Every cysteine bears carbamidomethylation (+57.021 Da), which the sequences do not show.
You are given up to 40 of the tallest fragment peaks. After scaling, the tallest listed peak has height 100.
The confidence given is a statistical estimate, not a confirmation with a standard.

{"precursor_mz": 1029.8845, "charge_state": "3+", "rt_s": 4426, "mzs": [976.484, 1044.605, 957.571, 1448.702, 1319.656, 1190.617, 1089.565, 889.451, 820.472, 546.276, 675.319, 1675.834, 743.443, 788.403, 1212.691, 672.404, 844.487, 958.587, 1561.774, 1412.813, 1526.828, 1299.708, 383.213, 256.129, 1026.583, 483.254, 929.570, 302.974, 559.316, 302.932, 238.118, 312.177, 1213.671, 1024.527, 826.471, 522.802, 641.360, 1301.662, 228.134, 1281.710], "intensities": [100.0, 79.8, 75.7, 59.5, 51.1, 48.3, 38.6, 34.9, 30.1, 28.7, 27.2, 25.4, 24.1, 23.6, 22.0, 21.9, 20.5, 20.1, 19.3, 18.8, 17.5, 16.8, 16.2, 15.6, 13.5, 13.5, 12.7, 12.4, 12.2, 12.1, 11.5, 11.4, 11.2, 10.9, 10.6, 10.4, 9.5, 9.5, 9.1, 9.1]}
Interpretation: TRTSIIATISPASLNLEETLSTLEYAHR - 0.99
Precursor mass error: +2.2 ppm
Explained intensity: 92%
Cleavages seen: 21 of 27
Source protein: Kinesin-like protein KIF11 (KIF11, P52732)
Peak annotations:
| m/z | ion |
|---|---|
| 976.484 | y8 |
| 1044.605 | b10 |
| 957.571 | b9 |
| 1448.702 | y12 |
| 1319.656 | y11 |
| 1190.617 | y10 |
| 1089.565 | y9 |
| 889.451 | y7 |
| 820.472 | b16²⁺ |
| 546.276 | y4 |
| 675.319 | y5 |
| 1675.834 | y14 |
| 743.443 | b7 |
| 788.403 | y6 |
| 1212.691 | b12 |
| 672.404 | b6 |
| 844.487 | b8 |
| 1561.774 | y13 |
| 1412.813 | b14 |
| 1299.708 | b13 |
| 383.213 | y3 |
| 256.129 | int. SPA |
| 1026.583 | b10-H2O |
| 483.254 | int. PASLN |
| 929.570 | a9 |
| 559.316 | b5 |
| 238.118 | int. SPA-H2O |
| 312.177 | y2 |
| 826.471 | b8-H2O |
| 522.802 | b10²⁺ |
| 641.360 | b13-H2O²⁺ |
| 1301.662 | y11-H2O |
| 228.134 | int. LN |
| 1281.710 | b13-H2O |

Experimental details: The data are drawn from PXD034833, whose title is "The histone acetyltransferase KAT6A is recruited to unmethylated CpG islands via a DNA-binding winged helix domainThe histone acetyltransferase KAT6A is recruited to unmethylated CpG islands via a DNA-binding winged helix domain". The material is from Homo sapiens. Experimental condition: strain: HEK293; material: cells; extract: FLAG immunoprecipitation. Digested with trypsin. Precursors were fragmented using HCD; instrument: Q Exactive HF.